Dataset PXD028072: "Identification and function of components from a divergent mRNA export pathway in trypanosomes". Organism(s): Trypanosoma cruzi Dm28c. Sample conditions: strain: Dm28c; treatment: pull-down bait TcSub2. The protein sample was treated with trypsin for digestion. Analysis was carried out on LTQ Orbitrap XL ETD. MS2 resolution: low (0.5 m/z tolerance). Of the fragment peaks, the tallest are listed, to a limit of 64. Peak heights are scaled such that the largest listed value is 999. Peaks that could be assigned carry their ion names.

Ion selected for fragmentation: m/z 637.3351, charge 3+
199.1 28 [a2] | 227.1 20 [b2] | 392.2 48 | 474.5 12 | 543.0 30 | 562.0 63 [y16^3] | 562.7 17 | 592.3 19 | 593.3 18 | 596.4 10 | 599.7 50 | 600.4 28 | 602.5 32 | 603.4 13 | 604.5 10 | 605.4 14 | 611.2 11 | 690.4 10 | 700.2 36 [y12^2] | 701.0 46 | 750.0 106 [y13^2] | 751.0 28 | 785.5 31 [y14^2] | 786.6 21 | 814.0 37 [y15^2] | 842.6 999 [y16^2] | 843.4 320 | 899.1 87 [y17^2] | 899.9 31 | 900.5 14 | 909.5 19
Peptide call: ILGGAVMAIHGDKEQSQR, almost certain, 99%
PTMs: none; Chemical formula: C80H136N26O26S; Precursor mass error: -0.3 ppm; Source protein: Probable eukaryotic initiation factor 4A (TCDM_08197, V5AST3); Organism: Trypanosoma cruzi; Order taken from the database: M7-R18